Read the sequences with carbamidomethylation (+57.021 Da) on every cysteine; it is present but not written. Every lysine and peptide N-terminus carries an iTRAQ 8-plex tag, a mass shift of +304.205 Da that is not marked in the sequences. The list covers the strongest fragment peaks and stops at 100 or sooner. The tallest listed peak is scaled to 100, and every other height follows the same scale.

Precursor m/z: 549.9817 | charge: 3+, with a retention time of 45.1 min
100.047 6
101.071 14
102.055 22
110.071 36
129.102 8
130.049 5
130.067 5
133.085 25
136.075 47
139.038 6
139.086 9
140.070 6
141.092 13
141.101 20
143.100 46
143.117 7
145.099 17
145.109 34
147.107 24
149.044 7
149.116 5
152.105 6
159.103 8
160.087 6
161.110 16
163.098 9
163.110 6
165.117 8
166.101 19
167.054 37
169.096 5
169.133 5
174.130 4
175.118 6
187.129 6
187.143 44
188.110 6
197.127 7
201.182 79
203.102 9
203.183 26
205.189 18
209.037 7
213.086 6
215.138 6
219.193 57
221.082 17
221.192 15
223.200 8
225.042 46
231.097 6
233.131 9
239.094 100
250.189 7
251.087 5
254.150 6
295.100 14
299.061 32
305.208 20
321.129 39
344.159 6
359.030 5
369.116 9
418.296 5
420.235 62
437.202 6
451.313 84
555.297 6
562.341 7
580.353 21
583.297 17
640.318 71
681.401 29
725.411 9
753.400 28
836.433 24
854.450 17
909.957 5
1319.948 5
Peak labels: y1 +K at 451.31 | y2 +E at 580.35 | y3 +T at 681.40 | b1 +D at 420.24 | b2 +Y at 583.30 | b3 +G at 640.32 | b4 +L at 753.40 | b5 +T at 854.45 | y2-H2O at 562.34 | b5-H2O at 836.43 | a2 at 555.30 | a4 at 725.41 | imm E at 102.06 | imm Y at 136.08 | whole tag at 305.21
Matches:
#1 DYGLTLTEK (confidence 0.99)
Modifications: only the fixed ones
Calculated mass: 1646.9341 Da
Error: -6.5 ppm
Backbone bonds with an ion: 8 of 8
From protein: Voltage-dependent anion-selective channel (porin, Q94920)
Residues: 65-73
Residues the ladder does not order: none

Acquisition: Sample source (organism): Drosophila melanogaster. Experimental condition: material: male reproductive system (testis, accessory gland, ejaculatory duct, ejaculatory bulb); extract: TiO2 phosphopeptide enrichment; mixed conditions: Wolbachia wMel-infected and uninfected males, 3 replicates each. The sample was digested using trypsin. The peptide ions were fragmented by HCD; the mass spectrometer was Q Exactive HF.